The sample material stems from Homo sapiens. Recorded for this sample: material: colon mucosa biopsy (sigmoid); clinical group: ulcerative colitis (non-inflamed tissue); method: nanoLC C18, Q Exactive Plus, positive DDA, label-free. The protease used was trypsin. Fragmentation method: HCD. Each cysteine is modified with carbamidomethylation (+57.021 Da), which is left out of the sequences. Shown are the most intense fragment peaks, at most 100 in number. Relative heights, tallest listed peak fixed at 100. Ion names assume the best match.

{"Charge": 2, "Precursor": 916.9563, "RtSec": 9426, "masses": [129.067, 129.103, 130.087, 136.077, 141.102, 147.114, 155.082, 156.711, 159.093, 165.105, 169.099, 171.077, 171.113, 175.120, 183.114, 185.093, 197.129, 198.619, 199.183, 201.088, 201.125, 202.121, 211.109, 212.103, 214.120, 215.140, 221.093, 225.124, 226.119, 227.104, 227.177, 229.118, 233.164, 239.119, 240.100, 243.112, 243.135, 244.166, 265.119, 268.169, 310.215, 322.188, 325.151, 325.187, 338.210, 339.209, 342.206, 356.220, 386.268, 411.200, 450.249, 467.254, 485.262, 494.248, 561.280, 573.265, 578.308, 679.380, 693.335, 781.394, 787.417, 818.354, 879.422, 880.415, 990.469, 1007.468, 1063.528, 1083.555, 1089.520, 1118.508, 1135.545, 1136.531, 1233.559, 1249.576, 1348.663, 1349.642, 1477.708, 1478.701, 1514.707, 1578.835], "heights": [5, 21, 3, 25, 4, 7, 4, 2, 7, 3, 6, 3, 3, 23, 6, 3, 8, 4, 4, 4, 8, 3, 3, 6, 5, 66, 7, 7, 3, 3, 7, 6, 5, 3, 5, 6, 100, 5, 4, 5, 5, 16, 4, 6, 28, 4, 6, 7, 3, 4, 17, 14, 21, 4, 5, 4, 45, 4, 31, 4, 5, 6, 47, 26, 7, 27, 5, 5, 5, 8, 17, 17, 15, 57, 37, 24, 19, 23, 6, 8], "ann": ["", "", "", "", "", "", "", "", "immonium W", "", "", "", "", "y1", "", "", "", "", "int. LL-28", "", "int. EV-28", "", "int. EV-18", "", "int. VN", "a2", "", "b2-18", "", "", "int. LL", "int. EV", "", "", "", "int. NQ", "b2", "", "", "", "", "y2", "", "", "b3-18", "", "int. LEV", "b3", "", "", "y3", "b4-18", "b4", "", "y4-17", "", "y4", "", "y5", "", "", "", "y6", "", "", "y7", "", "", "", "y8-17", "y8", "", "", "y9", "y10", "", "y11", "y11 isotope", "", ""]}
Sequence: ELLEVNQQWDQQFR - 99%
Modified residues: none
Molecular formula: C81H121N23O26
Intensity explained: 67%
Backbone bonds with an ion: 12 of 13
Species: Homo sapiens